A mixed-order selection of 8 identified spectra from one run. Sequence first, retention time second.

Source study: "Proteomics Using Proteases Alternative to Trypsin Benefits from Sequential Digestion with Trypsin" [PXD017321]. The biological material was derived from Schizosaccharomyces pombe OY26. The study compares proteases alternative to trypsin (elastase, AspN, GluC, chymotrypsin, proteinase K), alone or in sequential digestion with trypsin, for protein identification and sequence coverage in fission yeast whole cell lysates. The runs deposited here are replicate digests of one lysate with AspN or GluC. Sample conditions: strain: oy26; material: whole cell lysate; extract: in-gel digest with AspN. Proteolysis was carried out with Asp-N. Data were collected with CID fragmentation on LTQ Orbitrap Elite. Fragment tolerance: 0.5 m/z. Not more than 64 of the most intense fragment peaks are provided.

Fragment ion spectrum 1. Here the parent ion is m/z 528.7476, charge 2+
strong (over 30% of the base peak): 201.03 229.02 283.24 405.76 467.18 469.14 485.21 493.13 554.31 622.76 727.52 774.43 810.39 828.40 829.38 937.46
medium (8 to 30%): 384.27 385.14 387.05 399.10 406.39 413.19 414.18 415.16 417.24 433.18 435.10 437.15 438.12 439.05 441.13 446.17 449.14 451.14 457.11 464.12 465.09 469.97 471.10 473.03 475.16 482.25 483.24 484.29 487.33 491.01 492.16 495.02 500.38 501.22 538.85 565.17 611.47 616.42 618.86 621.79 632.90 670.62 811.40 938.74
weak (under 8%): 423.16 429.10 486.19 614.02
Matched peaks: y(2) = 283.24, y(3) = 446.17, y(5) = 616.42, y(7) = 828.40, b(2) = 229.02, b(4) = 441.13, b(5) = 554.31, b(6) = 611.47, b(7) = 774.43, b(8) = 937.46, y(3)-NH3 = 429.10, b(4)-H2O = 423.16, a(2) = 201.03, a(4) = 413.19, y(7) M+1 = 829.38
Rank 1: DIPDLGYYT
Match confidence: 0.99
RT: 102.9 min

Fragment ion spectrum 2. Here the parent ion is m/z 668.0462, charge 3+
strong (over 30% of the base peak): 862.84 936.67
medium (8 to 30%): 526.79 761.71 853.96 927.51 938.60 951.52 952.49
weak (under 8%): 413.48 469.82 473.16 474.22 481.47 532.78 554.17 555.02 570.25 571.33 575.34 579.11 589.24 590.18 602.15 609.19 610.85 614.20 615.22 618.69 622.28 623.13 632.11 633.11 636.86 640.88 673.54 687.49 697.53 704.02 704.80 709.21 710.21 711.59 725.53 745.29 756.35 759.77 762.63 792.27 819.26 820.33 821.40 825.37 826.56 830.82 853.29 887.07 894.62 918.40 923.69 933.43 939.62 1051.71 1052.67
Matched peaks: y(9) = 951.52, b(6) = 697.53, b(8) = 938.60, b(9) = 1051.71, b(9)++ = 526.79, b(14)++ = 761.71, b(16)++ = 862.84, b(16)-NH3++ or b(16)-H2O++ = 853.96, b(8) M+1 = 939.62, y(9) M+1 = 952.49, b(9) M+1 = 1052.67
Rank 1: DNIQIIKILGGKLDDSFL
Match confidence: 0.99
RT: 116.9 min

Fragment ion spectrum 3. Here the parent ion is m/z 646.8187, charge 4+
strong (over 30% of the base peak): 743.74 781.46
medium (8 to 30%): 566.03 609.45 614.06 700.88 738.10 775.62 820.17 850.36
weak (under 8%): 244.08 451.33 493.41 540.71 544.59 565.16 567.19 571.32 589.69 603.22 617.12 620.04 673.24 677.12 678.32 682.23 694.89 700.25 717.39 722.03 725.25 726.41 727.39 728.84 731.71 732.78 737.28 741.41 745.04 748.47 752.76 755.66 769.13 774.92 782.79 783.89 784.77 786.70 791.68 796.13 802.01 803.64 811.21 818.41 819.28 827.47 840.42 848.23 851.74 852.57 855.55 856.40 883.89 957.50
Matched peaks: y(7) = 856.40, y(19)+++ = 743.74, y(20)+++ = 781.46, b(2) = 244.08
Rank 1: DQIEWFKAGSALNHMANMHKQK
Match confidence: 0.99
RT: 72.0 min

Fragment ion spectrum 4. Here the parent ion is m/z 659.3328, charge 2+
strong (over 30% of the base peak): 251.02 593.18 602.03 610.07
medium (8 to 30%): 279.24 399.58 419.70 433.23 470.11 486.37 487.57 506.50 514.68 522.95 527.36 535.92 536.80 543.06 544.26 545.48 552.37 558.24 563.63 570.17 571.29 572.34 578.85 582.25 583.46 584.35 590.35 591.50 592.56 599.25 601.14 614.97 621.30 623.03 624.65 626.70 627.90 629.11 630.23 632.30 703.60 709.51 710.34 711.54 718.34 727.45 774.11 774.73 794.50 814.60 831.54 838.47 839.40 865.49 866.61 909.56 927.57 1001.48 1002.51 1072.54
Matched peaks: y(10)++ = 602.03, b(2) = 279.24, b(4) = 582.25, b(5) = 710.34, b(6) = 838.47, b(7) = 1001.48, b(8) = 1072.54, a(2) = 251.02, b(5) M+1 = 711.54, b(6) M+1 = 839.40
Rank 1: DYFRKQYAAGV
Match confidence: 0.99
RT: 60.2 min

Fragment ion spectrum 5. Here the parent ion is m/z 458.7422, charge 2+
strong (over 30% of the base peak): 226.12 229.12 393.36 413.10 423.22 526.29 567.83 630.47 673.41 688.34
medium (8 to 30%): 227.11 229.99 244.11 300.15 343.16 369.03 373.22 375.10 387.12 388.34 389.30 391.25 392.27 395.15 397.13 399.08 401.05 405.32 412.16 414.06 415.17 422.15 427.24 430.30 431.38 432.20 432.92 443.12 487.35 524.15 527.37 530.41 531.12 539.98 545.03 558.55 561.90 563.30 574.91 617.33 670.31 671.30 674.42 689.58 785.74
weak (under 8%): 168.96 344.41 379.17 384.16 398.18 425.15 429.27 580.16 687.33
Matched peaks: y(2) = 229.12, y(3) = 300.15, y(4) = 429.27, y(5) = 526.29, y(6) = 673.41, b(2) = 244.11, b(3) = 391.25, b(5) = 617.33, b(6) = 688.34, b(7)++ = 393.36, b(2)-H2O = 226.12, b(3)-H2O = 373.22, b(6)-H2O = 670.31, b(3) M+1 = 392.27, y(5) M+1 = 527.37, y(6) M+1 = 674.42
Rank 1: DKFPEAPL
Match confidence: 0.99
RT: 76.3 min

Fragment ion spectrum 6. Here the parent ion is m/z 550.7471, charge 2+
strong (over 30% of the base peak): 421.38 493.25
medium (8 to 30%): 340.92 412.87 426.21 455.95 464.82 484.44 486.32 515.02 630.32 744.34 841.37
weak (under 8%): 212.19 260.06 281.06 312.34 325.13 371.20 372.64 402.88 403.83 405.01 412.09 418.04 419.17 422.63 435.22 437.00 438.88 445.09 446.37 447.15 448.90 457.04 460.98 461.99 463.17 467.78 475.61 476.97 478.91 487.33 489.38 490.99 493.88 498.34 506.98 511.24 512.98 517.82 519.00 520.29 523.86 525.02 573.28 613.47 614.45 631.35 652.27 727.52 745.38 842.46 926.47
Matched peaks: y(3) = 426.21, y(4) = 573.28, y(5) = 630.32, y(6) = 744.34, y(7) = 841.37, y(7)++ = 421.38, y(8)++ = 464.82, y(9)++ = 493.25, b(3) = 260.06, b(9) = 926.47, y(8)-H2O++ = 455.95, y(9)-H2O++ = 484.44, b(6)-NH3 = 511.24, y(5) M+1 = 631.35, y(6) M+1 = 745.38, y(7) M+1 = 842.46
Rank 1: DGSPNGFNHR
Match confidence: 0.99
RT: 33.1 min

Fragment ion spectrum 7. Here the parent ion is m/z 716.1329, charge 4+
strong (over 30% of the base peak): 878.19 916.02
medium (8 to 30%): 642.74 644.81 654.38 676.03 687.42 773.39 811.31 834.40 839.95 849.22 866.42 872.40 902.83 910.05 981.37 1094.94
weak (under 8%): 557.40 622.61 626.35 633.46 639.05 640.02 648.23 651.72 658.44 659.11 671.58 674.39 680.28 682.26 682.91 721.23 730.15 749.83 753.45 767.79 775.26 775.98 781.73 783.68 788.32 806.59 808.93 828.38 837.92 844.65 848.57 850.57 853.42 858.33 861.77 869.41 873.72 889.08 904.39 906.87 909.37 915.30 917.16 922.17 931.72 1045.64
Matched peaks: y(22)+++ = 839.95, b(11)++ = 642.74, b(17)+++ = 654.38, b(19)++ = 1094.94, b(22)+++ = 849.22, b(23)+++ = 878.19, y(8) or b(15)++ = 902.83
Rank 1: DETGHIKLFNKFPFEGVEVKDISLV
Match confidence: 0.99
RT: 101.9 min

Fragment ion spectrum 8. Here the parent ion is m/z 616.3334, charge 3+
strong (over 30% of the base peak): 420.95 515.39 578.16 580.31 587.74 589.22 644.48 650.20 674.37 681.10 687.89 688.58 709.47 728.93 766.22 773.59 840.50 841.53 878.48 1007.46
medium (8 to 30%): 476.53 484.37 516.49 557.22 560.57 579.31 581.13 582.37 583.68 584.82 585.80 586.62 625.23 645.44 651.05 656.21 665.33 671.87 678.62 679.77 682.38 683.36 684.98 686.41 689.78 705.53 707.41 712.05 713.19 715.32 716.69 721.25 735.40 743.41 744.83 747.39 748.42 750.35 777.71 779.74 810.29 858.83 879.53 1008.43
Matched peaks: y(4) = 515.39, y(5) = 644.48, y(6) = 743.41, y(7) = 840.50, y(7)++ = 420.95, y(14)+++ = 578.16, b(6) = 747.39, b(7) = 878.48, b(8) = 1007.46, y(5) M+1 = 645.44, y(7) M+1 = 841.53, b(7) M+1 = 879.53, b(8) M+1 = 1008.43
Rank 1: DLFRNTMEPVEKVLR
Match confidence: 0.99
RT: 84.9 min